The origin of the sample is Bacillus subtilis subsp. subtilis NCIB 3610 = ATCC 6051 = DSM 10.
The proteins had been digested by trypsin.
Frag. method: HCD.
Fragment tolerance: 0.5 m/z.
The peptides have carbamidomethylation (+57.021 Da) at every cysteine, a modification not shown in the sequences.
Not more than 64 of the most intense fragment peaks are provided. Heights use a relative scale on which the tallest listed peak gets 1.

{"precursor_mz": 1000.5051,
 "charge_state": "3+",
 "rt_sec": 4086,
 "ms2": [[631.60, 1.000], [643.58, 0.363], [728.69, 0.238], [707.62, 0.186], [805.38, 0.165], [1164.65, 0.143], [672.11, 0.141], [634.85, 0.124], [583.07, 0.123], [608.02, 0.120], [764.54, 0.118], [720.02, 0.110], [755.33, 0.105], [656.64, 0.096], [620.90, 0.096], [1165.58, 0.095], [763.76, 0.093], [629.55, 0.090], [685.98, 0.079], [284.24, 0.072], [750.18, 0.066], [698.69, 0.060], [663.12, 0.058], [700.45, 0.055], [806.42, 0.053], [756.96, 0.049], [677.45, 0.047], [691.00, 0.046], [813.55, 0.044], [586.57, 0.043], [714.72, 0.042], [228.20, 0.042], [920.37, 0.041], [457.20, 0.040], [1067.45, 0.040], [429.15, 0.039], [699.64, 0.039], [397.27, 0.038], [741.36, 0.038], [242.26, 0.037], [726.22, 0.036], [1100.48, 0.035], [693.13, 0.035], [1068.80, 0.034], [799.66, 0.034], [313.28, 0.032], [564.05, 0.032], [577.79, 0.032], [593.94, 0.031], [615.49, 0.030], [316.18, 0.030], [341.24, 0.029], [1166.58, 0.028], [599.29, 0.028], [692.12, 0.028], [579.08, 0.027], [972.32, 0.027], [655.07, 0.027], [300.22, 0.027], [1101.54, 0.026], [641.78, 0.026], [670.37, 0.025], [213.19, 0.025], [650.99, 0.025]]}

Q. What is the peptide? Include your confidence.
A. LGEEMFQHQNAIGAVLPPFDSWLLMR
ID confidence: firm

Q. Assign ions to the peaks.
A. 300.22 -> b3 | 429.15 -> b4 | 583.07 -> y9++ | 608.02 -> b10++ | 631.60 -> y10++ | 643.58 -> b11++ | 728.69 -> b13++ | 755.33 -> b14-H2O++ or b14-NH3++ | 763.76 -> b14++ | 805.38 -> y6 | 806.42 -> y6 isotope | 813.55 -> b15++ | 920.37 -> y7 | 972.32 -> b8 | 1067.45 -> y8 | 1100.48 -> b9 | 1101.54 -> b9 isotope | 1164.65 -> y9 | 1165.58 -> y9 isotope